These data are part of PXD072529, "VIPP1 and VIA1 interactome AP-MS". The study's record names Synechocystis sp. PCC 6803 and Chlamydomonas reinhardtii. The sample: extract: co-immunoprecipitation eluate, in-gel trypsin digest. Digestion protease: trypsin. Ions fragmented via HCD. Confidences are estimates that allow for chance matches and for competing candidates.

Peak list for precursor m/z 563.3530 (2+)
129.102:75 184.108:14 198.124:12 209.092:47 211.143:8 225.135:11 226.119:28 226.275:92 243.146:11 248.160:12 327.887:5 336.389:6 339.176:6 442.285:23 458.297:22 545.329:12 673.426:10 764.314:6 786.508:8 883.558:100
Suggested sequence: NKPLKSPLTK (confidence 99%)
PTMs: none | Formula: C51H92N14O14 | Precursor mass error: -0.3 ppm | Backbone bonds with an ion: 6 of 9 | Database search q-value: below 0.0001 | From protein: isoleucine--tRNA ligase (CHLRE_16g651750v5, A8J9F3) | Location: 860-869 | Measured neutral mass: 1124.691 Da | Order not fixed by the main ion series: N1-K2, P7-L8, T9-K10
Matched peaks: 129.102 [y1-H2O], 211.143 [int PL], 225.135 [b2-H2O], 226.119 [b2-NH3], 243.146 [b2], 248.160 [y2], 442.285 [y8 2+], 458.297 [y4], 545.329 [y5], 673.426 [y6], 786.508 [y7], 883.558 [y8]